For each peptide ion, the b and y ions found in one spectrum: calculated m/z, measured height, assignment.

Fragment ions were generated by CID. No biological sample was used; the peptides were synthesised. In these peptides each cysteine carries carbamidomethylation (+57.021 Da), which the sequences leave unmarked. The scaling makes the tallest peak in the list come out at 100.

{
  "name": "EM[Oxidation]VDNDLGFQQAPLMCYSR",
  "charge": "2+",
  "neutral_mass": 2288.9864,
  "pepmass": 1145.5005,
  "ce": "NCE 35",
  "ions": {"425.214": [3, "y3"],"585.245": [20, "y4"],"627.292": [5, "y10^2"],"716.285": [13, "y5"],"720.250": [2, "b6"],"729.337": [1, "y12^2"],"829.370": [5, "y6"],"833.335": [5, "b7"],"843.392": [3, "y14^2"],"890.356": [3, "b8"],"900.414": [6, "y15^2"],"926.422": [100, "y7"],"957.927": [2, "y16^2"],"997.459": [39, "y8"],"1037.424": [12, "b9"],"1080.979": [7, "y18^2"],"1125.518": [19, "y9"],"1165.483": [1, "b10"],"1253.577": [23, "y10"],"1293.542": [8, "b11"],"1364.579": [25, "b12"],"1400.645": [12, "y11"],"1457.666": [34, "y12"],"1461.631": [2, "b13"],"1570.750": [8, "y13"],"1574.716": [2, "b14"],"1685.777": [2, "y14"],"1705.756": [5, "b15"],"1799.820": [3, "y15"],"1865.787": [3, "b16"],"1914.847": [2, "y16"]}
}

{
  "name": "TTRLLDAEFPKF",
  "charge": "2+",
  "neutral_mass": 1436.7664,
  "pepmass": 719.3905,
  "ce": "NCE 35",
  "ions": {"294.181": [5, "y2"],"391.234": [25, "y3"],"472.288": [1, "b4"],"524.277": [1, "b9^2"],"538.302": [13, "y4"],"572.803": [3, "b10^2"],"585.372": [4, "b5"],"618.343": [2, "y10^2"],"636.851": [6, "b11^2"],"667.345": [2, "y5"],"668.867": [1, "y11^2"],"700.399": [42, "b6"],"738.382": [22, "y6"],"771.436": [4, "b7"],"853.409": [3, "y7"],"900.479": [38, "b8"],"1047.547": [100, "b9"],"1079.577": [1, "y9"],"1144.600": [1, "b10"]}
}

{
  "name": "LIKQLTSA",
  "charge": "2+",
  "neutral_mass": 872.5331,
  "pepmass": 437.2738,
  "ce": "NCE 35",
  "ions": {"177.087": [20, "y2"],"227.175": [27, "b2"],"242.168": [1, "b4^2"],"278.135": [10, "y3"],"349.234": [2, "b6^2"],"355.270": [2, "b3"],"380.732": [1, "y7^2"],"391.219": [2, "y4"],"392.750": [18, "b7^2"],"483.329": [2, "b4"],"519.277": [5, "y5"],"596.413": [16, "b5"],"647.372": [100, "y6"],"697.461": [22, "b6"],"760.456": [5, "y7"],"784.493": [2, "b7"]}
}

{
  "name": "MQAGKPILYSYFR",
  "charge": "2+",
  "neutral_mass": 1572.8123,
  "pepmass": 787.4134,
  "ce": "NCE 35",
  "ions": {"260.106": [4, "b2"],"331.143": [6, "b3"],"388.165": [2, "b4"],"481.261": [1, "y7^2"],"485.251": [1, "y3"],"516.260": [4, "b5"],"572.283": [5, "y4"],"593.835": [2, "y9^2"],"657.864": [11, "y11^2"],"721.893": [2, "y12^2"],"726.397": [2, "b7"],"735.346": [7, "y5"],"839.481": [2, "b8"],"848.430": [6, "y6"],"961.514": [2, "y7"],"1002.544": [3, "b9"],"1058.567": [100, "y8"],"1186.662": [3, "y9"],"1243.683": [7, "y10"],"1314.720": [9, "y11"],"1399.708": [1, "b12"]}
}

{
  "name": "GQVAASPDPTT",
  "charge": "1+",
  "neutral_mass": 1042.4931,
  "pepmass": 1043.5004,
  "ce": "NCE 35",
  "ions": {"318.166": [12, "y3"],"427.230": [5, "b5"],"433.193": [3, "y4"],"514.262": [20, "b6"],"530.246": [100, "y5"],"611.315": [2, "b7"],"617.278": [67, "y6"],"688.315": [28, "y7"],"726.342": [24, "b8"],"759.352": [28, "y8"],"823.394": [2, "b9"],"858.420": [23, "y9"],"924.442": [55, "b10"]}
}

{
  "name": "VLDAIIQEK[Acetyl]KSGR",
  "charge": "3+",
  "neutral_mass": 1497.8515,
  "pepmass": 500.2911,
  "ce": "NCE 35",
  "ions": {"175.119": [2, "y1"],"213.160": [10, "b2"],"328.187": [3, "b3"],"373.711": [2, "y6^2"],"399.224": [4, "b4"],"437.741": [3, "y7^2"],"494.283": [16, "y8^2"],"512.308": [2, "b5"],"550.825": [11, "y9^2"],"586.343": [12, "y10^2"],"625.392": [1, "b6"],"643.857": [100, "y11^2"],"700.399": [9, "y12^2"]}
}

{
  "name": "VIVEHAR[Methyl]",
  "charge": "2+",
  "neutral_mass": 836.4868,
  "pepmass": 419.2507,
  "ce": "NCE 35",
  "ions": {"189.135": [5, "y1"],"213.160": [33, "b2"],"260.172": [5, "y2"],"263.640": [1, "y4^2"],"312.228": [8, "b3"],"313.174": [79, "y5^2"],"369.716": [25, "y6^2"],"397.231": [26, "y3"],"441.271": [2, "b4"],"526.273": [34, "y4"],"578.330": [6, "b5"],"625.342": [100, "y5"],"649.367": [3, "b6"],"738.426": [2, "y6"]}
}

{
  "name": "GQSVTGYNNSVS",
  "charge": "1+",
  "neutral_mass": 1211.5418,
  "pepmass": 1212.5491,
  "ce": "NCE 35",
  "ions": {"520.236": [4, "y5"],"683.299": [4, "y6"],"693.320": [6, "b7"],"740.321": [6, "y7"],"807.363": [6, "b8"],"841.369": [40, "y8"],"921.406": [19, "b9"],"940.437": [10, "y9"],"1008.438": [13, "b10"],"1027.469": [27, "y10"],"1107.506": [100, "b11"],"1155.528": [2, "y11"]}
}